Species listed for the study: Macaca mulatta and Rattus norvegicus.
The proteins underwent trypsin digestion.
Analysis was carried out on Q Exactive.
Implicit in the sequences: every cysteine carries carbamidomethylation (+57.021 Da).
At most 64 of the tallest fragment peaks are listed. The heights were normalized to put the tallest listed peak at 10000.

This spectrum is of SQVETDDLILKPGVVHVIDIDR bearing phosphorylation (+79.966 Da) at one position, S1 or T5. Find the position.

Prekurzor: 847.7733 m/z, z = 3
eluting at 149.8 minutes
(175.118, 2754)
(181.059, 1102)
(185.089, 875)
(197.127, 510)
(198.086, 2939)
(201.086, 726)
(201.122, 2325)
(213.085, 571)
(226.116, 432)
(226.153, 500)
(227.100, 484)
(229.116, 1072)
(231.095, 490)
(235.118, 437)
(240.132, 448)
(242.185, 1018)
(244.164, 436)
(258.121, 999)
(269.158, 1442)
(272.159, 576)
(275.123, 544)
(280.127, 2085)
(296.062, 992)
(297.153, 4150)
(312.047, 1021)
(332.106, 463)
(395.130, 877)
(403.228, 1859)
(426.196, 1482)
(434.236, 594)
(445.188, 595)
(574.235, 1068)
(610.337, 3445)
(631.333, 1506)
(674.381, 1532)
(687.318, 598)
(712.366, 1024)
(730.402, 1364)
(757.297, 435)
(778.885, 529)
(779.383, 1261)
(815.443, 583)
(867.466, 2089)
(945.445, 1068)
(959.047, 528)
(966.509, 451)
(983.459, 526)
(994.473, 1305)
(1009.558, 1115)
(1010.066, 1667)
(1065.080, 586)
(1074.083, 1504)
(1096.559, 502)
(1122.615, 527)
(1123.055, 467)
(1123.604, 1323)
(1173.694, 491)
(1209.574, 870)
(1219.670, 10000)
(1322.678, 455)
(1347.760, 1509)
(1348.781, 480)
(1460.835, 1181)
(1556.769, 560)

S1 bears the modification, and the peptide is S[Phospho]QVETDDLILKPGVVHVIDIDR. On the basis of y18 2+ at 1009.558, y19 2+ at 1074.083 and y20 2+ at 1123.604, the site that fits is S1, not T5.

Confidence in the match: near certain
Fragment assignments: 175.118 = y1 | 198.086 = b2-H3PO4 | 201.122 = internal VE-CO | 213.085 = internal ET-H2O | 226.153 = internal KP | 229.116 = internal VE | 231.095 = internal ET | 242.185 = internal LK | 296.062 = b2 | 297.153 = b3-H3PO4 | 332.106 = internal TDD | 395.130 = b3 | 403.228 = y3 | 426.196 = b4-H3PO4 | 434.236 = y7 2+ | 445.188 = internal VETD | 610.337 = y11 2+ | 631.333 = y5 | 674.381 = y12 2+ | 730.402 = y6 | 757.297 = b7-H3PO4 | 779.383 = b14-H2O 2+ | 867.466 = y7 | 959.047 = y17 2+ | 983.459 = b9-H3PO4 | 1009.558 = y18 2+ | 1010.066 = y18 2+ 13C | 1065.080 = y19-H2O 2+ | 1074.083 = y19 2+ | 1096.559 = b10-H3PO4 | 1122.615 = y10 | 1123.604 = y20 2+ | 1219.670 = y11 | 1347.760 = y12 | 1460.835 = y13